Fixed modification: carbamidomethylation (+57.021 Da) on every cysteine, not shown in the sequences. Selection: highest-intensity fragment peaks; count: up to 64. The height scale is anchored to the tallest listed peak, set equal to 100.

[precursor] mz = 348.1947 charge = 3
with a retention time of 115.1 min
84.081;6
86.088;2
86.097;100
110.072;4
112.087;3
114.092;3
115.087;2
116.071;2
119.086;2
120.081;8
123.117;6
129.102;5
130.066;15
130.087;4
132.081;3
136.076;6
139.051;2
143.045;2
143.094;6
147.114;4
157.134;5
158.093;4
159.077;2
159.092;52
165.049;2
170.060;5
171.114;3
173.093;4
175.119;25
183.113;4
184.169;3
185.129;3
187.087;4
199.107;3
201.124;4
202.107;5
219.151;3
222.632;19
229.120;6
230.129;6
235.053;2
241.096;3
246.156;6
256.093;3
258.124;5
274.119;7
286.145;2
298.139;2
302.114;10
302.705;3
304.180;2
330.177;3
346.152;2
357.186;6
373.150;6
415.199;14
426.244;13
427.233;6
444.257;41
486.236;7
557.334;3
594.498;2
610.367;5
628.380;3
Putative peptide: LDWALPTAR
Confidence in the match: 99%
Chemical formula: C48H75N13O13
Share of listed intensity explained: 72%
Bond coverage: 6 of 8
From protein: Probable voltage-dependent anion-selective channel (vdac-1, Q21752)
Residues: 117-125
Protein's organism: Caenorhabditis elegans
Marked peaks: 175.12 = y1 | 246.16 = y2 | 444.26 = y4 | 222.63 = y4++ | 628.38 = y6 | 229.12 = b2 | 415.20 = b3 | 486.24 = b4 | 158.09 = y1-NH3 | 330.18 = y3-NH3 | 426.24 = y4-H2O | 427.23 = y4-NH3 | 610.37 = y6-H2O | 201.12 = a2 | 157.13 = int AL-CO | 171.11 = int PT-CO | 173.09 = int TA | 185.13 = int AL | 199.11 = int PT | 230.13 = int WA-CO | 258.12 = int WA | 274.12 = int DW-CO | 302.11 = int DW | 373.15 = int DWA | 86.10 = imm. L/I | 112.09 = imm. R-NH3 | 159.09 = imm. W

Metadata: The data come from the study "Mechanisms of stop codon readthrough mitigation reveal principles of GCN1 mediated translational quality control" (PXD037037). Species listed for the study: Caenorhabditis elegans and Homo sapiens. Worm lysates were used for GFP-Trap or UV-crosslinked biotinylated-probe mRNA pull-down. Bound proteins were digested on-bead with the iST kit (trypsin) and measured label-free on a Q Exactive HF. Protein cleavage by trypsin. The instrument in this experiment was Q Exactive HF; ions were fragmented by HCD.